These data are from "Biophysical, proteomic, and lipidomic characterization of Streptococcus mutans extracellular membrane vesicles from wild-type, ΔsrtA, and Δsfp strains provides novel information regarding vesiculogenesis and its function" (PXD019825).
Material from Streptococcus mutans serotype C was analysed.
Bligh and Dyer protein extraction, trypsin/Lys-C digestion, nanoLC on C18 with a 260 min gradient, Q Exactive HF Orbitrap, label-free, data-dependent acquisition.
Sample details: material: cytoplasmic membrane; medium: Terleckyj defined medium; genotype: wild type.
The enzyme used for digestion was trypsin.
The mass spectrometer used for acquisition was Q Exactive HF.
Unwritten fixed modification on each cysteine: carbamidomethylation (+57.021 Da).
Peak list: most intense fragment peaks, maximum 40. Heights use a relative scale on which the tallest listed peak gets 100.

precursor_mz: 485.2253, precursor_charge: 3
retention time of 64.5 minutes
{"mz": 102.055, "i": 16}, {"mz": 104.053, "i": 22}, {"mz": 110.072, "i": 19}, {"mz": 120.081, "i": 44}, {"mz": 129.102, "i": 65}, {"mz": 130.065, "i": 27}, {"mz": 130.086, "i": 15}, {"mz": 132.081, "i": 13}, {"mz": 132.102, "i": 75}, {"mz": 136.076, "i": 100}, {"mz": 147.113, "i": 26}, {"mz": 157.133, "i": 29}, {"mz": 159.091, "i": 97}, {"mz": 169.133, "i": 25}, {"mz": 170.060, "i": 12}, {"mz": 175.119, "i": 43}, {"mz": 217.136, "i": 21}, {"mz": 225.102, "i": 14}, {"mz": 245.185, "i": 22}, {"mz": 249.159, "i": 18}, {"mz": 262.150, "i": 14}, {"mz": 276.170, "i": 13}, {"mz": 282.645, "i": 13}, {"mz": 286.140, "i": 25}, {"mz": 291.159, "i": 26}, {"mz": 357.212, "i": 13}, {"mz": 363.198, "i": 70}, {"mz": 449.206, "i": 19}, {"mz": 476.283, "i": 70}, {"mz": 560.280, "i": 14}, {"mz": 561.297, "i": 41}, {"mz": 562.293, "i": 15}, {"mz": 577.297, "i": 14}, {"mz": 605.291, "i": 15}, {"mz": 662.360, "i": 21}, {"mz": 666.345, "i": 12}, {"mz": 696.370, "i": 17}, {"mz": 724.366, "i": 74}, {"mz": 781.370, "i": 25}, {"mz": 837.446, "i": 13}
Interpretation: IMDTSDEWITSR
Est. probability: 90%
Theoretical neutral mass: 1452.6555 Da
Precursor mass error: -1.0 ppm
Cleavages seen: 5 of 11
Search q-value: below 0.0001
Taxon: Streptococcus mutans
Observed mass: 1452.654 Da
Fragment matches: 102.055 -> imm E, 104.053 -> imm M, 159.091 -> imm W, 175.119 -> y(1), 217.136 -> a(2), 262.150 -> y(2), 363.198 -> y(3), 476.283 -> y(4), 662.360 -> y(5)